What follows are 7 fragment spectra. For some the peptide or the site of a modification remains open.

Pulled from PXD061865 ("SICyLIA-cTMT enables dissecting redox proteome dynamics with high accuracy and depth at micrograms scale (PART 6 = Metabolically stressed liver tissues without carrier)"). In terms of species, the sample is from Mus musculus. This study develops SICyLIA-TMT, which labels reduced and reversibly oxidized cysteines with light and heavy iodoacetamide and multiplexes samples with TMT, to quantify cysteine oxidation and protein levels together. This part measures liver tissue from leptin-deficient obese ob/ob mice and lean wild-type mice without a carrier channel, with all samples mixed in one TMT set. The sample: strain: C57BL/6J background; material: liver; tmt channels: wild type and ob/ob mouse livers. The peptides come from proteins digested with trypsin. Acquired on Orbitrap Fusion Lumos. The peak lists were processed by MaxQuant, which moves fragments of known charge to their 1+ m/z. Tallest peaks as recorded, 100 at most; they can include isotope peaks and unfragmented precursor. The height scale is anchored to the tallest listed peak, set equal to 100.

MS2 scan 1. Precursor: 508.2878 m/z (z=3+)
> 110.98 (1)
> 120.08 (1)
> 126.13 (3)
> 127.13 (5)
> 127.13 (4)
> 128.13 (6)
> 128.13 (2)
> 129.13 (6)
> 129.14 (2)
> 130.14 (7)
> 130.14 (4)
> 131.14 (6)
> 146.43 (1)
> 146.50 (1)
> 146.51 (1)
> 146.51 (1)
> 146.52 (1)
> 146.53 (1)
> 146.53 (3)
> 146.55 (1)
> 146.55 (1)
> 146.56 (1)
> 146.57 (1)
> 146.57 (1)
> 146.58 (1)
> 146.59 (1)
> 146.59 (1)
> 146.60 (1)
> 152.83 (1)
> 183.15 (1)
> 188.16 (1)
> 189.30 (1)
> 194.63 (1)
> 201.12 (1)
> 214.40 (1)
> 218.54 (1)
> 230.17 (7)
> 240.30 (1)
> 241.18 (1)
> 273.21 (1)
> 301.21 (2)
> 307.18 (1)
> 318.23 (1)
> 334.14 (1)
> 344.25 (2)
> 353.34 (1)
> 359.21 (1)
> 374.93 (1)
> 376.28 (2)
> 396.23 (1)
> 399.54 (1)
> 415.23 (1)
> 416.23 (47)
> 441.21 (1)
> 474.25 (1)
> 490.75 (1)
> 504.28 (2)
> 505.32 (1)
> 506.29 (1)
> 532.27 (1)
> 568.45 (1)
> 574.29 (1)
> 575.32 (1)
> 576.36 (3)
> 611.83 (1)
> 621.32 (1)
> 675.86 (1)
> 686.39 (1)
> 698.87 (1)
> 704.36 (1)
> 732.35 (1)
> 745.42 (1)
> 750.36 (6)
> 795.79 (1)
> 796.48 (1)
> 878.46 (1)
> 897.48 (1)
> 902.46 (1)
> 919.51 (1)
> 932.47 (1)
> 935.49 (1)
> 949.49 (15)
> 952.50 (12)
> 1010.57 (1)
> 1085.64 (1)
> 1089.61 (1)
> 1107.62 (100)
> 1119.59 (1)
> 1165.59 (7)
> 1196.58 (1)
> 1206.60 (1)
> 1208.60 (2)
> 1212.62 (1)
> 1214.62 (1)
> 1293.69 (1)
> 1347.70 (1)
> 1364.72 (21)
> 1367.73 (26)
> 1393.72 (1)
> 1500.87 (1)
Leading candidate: (tmt)-ADPLGLEAEK(tmt), carrying a sodium ion in place of a proton (+21.982 Da) at an undetermined site (90%)
Precursor neutral mass: 1521.842 Da
Identified fragments: reporter ion (126.13) | reporter ion (127.13) | reporter ion (127.13) | reporter ion (128.13) | reporter ion (128.13) | reporter ion (129.13) | reporter ion (129.14) | reporter ion (130.14) | reporter ion (130.14) | reporter ion (131.14) | tag ion (230.17) | a1 (273.21) | b1 (301.21) | y1 (376.28) | b2 (416.23) | y2 (505.32) | int PLGLE(na) (532.27) | y3 (576.36) | y9++ (611.83) | b6 (796.48) | y6 (897.48) | y7 (1010.57) | y8-H2O (1089.61) | y8 (1107.62)

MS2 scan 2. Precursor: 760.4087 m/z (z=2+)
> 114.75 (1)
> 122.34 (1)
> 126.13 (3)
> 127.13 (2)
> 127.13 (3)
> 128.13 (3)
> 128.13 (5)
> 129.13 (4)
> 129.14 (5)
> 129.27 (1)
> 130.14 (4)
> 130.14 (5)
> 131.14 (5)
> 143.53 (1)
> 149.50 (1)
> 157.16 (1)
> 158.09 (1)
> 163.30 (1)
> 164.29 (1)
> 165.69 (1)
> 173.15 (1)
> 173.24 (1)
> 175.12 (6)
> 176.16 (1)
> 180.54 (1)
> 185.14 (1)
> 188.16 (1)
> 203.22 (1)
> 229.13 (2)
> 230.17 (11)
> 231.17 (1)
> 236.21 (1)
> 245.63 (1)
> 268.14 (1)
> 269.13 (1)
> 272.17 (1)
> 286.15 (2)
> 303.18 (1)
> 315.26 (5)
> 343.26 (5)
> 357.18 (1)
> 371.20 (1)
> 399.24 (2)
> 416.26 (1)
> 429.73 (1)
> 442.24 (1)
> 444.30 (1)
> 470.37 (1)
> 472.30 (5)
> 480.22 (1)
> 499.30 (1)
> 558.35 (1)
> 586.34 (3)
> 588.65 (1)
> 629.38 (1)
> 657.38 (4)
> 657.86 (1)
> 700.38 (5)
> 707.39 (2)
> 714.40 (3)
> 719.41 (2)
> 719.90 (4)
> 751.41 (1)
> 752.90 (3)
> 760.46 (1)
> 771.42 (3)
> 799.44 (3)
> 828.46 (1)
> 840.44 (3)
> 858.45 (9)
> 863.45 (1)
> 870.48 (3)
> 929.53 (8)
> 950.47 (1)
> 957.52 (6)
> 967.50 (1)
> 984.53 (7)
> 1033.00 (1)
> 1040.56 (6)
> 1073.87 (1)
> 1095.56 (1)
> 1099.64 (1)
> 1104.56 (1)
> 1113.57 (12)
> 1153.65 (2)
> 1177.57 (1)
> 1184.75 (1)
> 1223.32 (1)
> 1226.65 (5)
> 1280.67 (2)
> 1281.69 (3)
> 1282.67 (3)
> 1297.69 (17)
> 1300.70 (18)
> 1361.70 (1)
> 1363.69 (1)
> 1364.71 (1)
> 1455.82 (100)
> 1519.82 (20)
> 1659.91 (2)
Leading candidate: (tmt)-IQ(deam)NAGGSVM(ox)IQR (98%)
Precursor neutral mass: 1518.803 Da
Order not shown by the fragments: none
Identified fragments: reporter ion (126.13) | reporter ion (127.13) | reporter ion (127.13) | reporter ion (128.13) | reporter ion (128.13) | reporter ion (129.13) | reporter ion (129.14) | reporter ion (130.14) | reporter ion (130.14) | reporter ion (131.14) | y1-NH3 (158.09) | y1 (175.12) | tag ion (230.17) | tag ion M+1 (231.17) | y2-NH3 (286.15) | y2 (303.18) | a1 (315.26) | b1 (343.26) | y3-NH3 (399.24) | y3 (416.26) | a2 (444.30) | b2 (472.30) | y4-CH4SO (499.30) | a3 (558.35) | b3 (586.34) | a4 (629.38) | b4 (657.38) | b5 (714.40) | p-H2O++ (751.41) | b6 (771.42) | y8-CH4SO (799.44) | b7-H2O (840.44) | b7 (858.45) | y8 (863.45) | y9-CH4SO (870.48) | a8 (929.53) | b8 (957.52) | y10-CH4SO (984.53) | b9-CH4SO (1040.56) | b9 (1104.56) | y11-CH4SO (1113.57) | b10-CH4SO (1153.65) | y11 (1177.57) | p (1519.82)

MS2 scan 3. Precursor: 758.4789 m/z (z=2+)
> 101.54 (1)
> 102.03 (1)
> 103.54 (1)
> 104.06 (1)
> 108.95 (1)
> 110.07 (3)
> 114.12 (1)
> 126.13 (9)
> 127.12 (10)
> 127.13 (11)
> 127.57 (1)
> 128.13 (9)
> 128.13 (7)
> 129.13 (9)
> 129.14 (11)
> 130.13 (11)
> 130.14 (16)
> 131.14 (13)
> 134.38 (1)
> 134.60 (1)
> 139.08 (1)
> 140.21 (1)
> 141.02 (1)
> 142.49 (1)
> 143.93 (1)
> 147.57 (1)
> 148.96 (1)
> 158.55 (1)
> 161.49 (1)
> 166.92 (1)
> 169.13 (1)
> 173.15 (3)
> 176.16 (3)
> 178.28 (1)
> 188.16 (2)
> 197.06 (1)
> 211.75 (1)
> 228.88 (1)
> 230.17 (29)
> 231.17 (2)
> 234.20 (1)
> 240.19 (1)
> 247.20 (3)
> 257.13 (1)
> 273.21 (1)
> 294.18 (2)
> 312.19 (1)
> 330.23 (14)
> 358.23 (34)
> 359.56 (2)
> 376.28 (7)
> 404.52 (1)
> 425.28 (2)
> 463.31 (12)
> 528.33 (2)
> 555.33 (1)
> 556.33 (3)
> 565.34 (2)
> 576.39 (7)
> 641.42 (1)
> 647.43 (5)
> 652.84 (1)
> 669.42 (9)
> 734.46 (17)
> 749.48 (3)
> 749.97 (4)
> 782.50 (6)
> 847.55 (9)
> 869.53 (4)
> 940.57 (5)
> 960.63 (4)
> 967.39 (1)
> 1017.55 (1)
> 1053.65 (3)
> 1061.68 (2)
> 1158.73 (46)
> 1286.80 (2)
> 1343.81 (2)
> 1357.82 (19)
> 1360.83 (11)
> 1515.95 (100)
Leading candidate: (tmt)-QPTLISAISK(tmt) (99%)
Precursor neutral mass: 1514.943 Da
Order not shown by the fragments: none
Identified fragments: reporter ion (126.13) | reporter ion (127.12) | reporter ion (127.13) | reporter ion (128.13) | reporter ion (128.13) | reporter ion (129.13) | reporter ion (129.14) | reporter ion (130.13) | reporter ion (130.14) | reporter ion (131.14) | tag ion (230.17) | tag ion M+1 (231.17) | int PTL-H2O (294.18) | int PTL (312.19) | a1 (330.23) | b1 (358.23) | y1 (376.28) | int PTLI (425.28) | y2 (463.31) | a3 (528.33) | b3 (556.33) | y3 (576.39) | a4 (641.42) | y4 (647.43) | b4 (669.42) | y5 (734.46) | p-H2O++ (749.48) | p-NH3++ (749.97) | b5 (782.50) | y6 (847.55) | b6 (869.53) | b7 (940.57) | y7 (960.63) | b8 (1053.65) | y8 (1061.68) | y9 (1158.73) | p (1515.95)

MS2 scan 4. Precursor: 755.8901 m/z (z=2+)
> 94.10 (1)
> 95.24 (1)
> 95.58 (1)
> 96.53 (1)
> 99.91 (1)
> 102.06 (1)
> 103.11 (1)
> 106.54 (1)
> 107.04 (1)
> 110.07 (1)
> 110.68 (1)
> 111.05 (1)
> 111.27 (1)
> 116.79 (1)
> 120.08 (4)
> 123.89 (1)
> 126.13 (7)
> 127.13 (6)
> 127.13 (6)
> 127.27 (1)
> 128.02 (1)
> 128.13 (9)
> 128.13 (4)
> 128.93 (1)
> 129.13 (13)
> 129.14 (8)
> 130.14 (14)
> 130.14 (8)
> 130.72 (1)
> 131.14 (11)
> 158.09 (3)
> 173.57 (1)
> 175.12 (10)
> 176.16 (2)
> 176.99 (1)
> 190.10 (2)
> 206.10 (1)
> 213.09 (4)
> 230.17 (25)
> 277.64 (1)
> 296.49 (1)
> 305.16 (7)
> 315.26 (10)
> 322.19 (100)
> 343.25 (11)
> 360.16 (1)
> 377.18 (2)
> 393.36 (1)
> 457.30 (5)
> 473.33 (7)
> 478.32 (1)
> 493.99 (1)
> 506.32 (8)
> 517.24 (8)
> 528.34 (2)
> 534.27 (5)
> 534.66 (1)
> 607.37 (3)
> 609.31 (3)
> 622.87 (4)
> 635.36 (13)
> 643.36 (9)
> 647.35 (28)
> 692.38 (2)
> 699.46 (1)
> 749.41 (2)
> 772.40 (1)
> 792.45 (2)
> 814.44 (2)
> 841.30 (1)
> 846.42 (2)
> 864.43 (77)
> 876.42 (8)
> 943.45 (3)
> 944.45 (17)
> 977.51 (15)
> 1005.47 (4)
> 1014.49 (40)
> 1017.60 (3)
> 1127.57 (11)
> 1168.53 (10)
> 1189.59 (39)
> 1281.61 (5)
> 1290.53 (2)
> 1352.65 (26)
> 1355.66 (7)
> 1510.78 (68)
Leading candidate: (tmt)-LYEGGDIPDFR (99%)
Precursor neutral mass: 1509.766 Da
Order not shown by the fragments: P8-D9
Identified fragments: imm. E (102.06) | imm. F (120.08) | reporter ion (126.13) | reporter ion (127.13) | reporter ion (127.13) | reporter ion (128.13) | reporter ion (128.13) | reporter ion (129.13) | reporter ion (129.14) | reporter ion (130.14) | reporter ion (130.14) | reporter ion (131.14) | y1-NH3 (158.09) | y1 (175.12) | int PD (213.09) | tag ion (230.17) | y2-NH3 (305.16) | a1 (315.26) | y2 (322.19) | b1 (343.25) | int PDF (360.16) | a2 (478.32) | b2 (506.32) | y4-NH3 (517.24) | y4 (534.27) | a3 (607.37) | b3 (635.36) | y5 (647.35) | b4 (692.38) | b5 (749.41) | b6-H2O (846.42) | b6 (864.43) | y8 (876.42) | b7 (977.51) | y9 (1005.47) | y10 (1168.53) | b9 (1189.59) | p (1510.78)

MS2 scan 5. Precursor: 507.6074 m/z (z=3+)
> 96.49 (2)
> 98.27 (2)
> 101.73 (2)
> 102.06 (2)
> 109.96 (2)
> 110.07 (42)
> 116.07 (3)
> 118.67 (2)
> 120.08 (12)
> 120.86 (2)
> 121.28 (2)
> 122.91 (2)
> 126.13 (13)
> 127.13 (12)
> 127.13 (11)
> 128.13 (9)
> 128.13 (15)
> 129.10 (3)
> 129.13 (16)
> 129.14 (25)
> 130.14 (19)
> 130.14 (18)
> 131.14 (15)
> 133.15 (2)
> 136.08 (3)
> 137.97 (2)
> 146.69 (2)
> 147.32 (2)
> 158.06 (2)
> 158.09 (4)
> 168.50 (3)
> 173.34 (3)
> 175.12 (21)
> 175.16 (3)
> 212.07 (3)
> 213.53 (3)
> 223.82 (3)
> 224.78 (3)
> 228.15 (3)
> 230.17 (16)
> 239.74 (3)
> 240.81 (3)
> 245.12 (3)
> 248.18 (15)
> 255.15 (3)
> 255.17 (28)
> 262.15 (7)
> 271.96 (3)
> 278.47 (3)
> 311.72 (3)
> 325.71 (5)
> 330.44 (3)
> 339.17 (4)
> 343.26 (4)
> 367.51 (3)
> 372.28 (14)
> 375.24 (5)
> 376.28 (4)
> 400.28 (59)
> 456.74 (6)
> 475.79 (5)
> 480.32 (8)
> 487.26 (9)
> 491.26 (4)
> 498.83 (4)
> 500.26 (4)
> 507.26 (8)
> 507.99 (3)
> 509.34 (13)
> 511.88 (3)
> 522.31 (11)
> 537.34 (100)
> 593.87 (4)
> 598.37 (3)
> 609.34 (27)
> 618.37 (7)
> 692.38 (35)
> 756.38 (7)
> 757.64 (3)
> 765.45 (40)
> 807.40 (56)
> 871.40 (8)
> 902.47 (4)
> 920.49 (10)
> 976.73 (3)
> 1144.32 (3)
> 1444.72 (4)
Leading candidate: (tmt)-GLHLN(deam)M(ox)SFISR (99%)
Precursor neutral mass: 1519.800 Da
Order not shown by the fragments: G1-L2
Identified fragments: imm. H (110.07) | imm. F (120.08) | reporter ion (126.13) | reporter ion (127.13) | reporter ion (127.13) | reporter ion (128.13) | reporter ion (128.13) | reporter ion (129.13) | reporter ion (129.14) | reporter ion (130.14) | reporter ion (130.14) | reporter ion (131.14) | y1-NH3 (158.09) | y1 (175.12) | tag ion (230.17) | y2-NH3 (245.12) | y2 (262.15) | b4++ (325.71) | a2 (372.28) | y3 (375.24) | b2 (400.28) | b6++ (456.74) | b7-H2O++ (491.26) | b7++ (500.26) | a3 (509.34) | y4 (522.31) | b3 (537.34) | y5 (609.34) | y6-CH4SO (692.38) | y6 (756.38) | b5 (765.45) | y7-CH4SO (807.40) | y7 (871.40) | y8-CH4SO (920.49)

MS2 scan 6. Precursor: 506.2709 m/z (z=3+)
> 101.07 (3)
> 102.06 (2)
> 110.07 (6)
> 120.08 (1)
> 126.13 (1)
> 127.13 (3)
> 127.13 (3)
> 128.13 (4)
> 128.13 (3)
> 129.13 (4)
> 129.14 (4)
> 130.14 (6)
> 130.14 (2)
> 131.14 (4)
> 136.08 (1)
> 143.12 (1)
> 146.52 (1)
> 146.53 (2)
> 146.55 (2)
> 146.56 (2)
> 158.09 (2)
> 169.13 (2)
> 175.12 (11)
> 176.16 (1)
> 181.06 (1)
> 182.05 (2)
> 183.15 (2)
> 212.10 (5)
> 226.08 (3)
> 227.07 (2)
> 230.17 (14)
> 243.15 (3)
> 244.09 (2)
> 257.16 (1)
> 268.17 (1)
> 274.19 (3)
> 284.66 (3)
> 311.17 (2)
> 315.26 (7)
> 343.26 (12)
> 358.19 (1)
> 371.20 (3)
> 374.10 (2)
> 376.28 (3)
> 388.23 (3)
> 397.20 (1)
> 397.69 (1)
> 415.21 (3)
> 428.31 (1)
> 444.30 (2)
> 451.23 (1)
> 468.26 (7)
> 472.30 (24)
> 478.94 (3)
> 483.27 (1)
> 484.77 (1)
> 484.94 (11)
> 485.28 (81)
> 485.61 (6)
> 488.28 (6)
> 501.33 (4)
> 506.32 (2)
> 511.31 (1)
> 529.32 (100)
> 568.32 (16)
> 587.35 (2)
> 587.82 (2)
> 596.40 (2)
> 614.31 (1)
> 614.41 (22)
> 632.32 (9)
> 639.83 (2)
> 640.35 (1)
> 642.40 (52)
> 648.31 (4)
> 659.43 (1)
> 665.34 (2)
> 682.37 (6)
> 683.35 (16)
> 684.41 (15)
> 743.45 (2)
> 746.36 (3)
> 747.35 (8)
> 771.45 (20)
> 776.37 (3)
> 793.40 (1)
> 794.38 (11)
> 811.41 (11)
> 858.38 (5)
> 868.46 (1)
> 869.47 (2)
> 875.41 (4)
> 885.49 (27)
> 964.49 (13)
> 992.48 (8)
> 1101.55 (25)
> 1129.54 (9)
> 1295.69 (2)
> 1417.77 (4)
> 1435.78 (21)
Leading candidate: (tmt)-IEGIQN(deam)M(ox)PNVR (70%) or (tmt)-IEGIQ(deam)NM(ox)PNVR (30%)
Positional isomers that this scan does not fully resolve.
Precursor neutral mass: 1515.791 Da
Identified fragments, assuming the first: imm. Q (101.07) | imm. E (102.06) | reporter ion (126.13) | reporter ion (127.13) | reporter ion (127.13) | reporter ion (128.13) | reporter ion (128.13) | reporter ion (129.13) | reporter ion (129.14) | reporter ion (130.14) | reporter ion (130.14) | reporter ion (131.14) | y1-NH3 (158.09) | y1 (175.12) | int PN (212.10) | tag ion (230.17) | y4++ (243.15) | int QN(deam) (244.09) | y2-NH3 (257.16) | y2 (274.19) | int PNV (311.17) | a1 (315.26) | b1 (343.26) | y3-NH3 (371.20) | y3 (388.23) | a2 (444.30) | y4-NH3 (468.26) | b2 (472.30) | p-CH4SO+++ (484.94) | y4 (485.28) | a3 (501.33) | b3-H2O (511.31) | b3 (529.32) | y5-CH4SO (568.32) | a4 (614.41) | y5 (632.32) | b4 (642.40) | y6-CH4SO (683.35) | y6 (747.35) | y7-CH4SO (811.41) | y7-NH3 (858.38) | b6-NH3 (868.46) | y7 (875.41) | b6 (885.49)

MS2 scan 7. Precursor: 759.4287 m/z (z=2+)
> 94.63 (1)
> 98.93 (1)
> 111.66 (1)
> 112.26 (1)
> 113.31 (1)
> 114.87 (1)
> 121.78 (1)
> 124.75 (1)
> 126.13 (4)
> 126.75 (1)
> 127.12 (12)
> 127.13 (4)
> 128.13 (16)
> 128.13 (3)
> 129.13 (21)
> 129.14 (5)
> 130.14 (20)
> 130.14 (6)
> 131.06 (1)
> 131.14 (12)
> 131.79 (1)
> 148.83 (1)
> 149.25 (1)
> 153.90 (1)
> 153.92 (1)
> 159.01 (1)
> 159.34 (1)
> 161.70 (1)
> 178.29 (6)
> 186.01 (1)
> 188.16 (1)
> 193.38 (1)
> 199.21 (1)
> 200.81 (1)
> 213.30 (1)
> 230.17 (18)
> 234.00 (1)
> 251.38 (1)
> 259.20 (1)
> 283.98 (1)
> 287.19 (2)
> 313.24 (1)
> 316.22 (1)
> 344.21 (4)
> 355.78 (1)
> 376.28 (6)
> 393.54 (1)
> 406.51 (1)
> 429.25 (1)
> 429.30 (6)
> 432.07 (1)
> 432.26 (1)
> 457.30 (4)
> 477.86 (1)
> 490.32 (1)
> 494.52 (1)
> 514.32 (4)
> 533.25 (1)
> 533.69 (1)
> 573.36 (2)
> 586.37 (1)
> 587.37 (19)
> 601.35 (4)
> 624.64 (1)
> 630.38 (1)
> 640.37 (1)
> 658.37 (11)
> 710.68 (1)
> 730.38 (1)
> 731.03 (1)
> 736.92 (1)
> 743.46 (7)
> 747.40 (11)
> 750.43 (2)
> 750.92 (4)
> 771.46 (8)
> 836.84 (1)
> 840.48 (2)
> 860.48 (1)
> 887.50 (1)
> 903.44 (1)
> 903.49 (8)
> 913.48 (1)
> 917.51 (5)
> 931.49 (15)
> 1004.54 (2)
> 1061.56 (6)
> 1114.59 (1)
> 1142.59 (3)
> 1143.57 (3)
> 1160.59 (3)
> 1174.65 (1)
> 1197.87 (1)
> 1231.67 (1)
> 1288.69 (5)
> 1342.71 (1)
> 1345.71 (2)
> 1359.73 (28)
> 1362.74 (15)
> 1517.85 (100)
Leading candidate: (tmt)-GGLGSGIC(cam)PNK(tmt) (99%)
Precursor neutral mass: 1516.843 Da
Order not shown by the fragments: none
Identified fragments: reporter ion (126.13) | reporter ion (127.12) | reporter ion (127.13) | reporter ion (128.13) | reporter ion (128.13) | reporter ion (129.13) | reporter ion (129.14) | reporter ion (130.14) | reporter ion (130.14) | reporter ion (131.14) | tag ion (230.17) | a1 (259.20) | b1 (287.19) | a2 (316.22) | b2 (344.21) | y1 (376.28) | a3 (429.30) | b3 (457.30) | y2 (490.32) | b4 (514.32) | a5 (573.36) | y3 (587.37) | b5 (601.35) | b6-H2O (640.37) | b6 (658.37) | y4-NH3 (730.38) | a7 (743.46) | y4 (747.40) | p-H2O++ (750.43) | p-NH3++ (750.92) | b7 (771.46) | y5 (860.48) | a8 (903.49) | b8-H2O (913.48) | y6 (917.51) | b8 (931.49) | y7 (1004.54) | y8 (1061.56) | a10 (1114.59) | b10 (1142.59) | y9 (1174.65) | y10 (1231.67) | p (1517.85)